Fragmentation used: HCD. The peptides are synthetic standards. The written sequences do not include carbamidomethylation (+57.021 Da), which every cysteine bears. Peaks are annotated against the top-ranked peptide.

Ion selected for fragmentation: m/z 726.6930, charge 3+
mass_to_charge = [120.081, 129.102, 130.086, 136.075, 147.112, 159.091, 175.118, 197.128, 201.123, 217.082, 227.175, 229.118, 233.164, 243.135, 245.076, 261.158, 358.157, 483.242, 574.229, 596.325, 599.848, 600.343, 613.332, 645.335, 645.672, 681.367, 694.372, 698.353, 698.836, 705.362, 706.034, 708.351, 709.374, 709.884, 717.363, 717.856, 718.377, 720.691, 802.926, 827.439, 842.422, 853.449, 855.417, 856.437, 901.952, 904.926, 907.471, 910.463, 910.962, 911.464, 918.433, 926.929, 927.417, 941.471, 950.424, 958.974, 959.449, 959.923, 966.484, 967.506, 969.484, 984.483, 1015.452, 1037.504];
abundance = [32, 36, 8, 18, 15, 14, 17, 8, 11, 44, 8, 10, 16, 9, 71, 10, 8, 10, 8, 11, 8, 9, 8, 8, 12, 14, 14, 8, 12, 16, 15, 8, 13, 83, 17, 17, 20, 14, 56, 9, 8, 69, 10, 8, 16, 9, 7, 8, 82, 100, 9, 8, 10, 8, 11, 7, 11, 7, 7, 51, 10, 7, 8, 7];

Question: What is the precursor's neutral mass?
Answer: By the relation M = (m/z − 1.00728) × 3, M is 2177.057 Da.

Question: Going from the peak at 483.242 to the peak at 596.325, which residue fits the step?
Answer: Gap 113.083: leucine or isoleucine (L/I), residue mass 113.084.

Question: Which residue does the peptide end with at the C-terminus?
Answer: R, that is, arginine.

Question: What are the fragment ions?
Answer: 175.118 -> y1, 483.242 -> y4, 596.325 -> y5, 599.848 -> y10(2+), 681.367 -> y11(2+), 709.884 -> y12(2+), 802.926 -> y13(2+), 853.449 -> y14(2+), 910.962 -> y15(2+), 967.506 -> y16(2+), 645.335 -> y16(3+), 245.076 -> b2, 358.157 -> b3, 574.229 -> b5, 901.952 -> y15-18(2+), 217.082 -> a2, 720.691 -> parent-18(3+), 201.123 -> int VT, 229.118 -> int LD, 243.135 -> int EL, 120.081 -> F immonium, 136.075 -> Y immonium, 159.091 -> W immonium, 645.672 -> y16(3+)+i, 911.464 -> y15(2+)+i

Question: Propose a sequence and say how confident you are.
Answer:
1) DELDTWGYFRVTVLHGNR | 0.99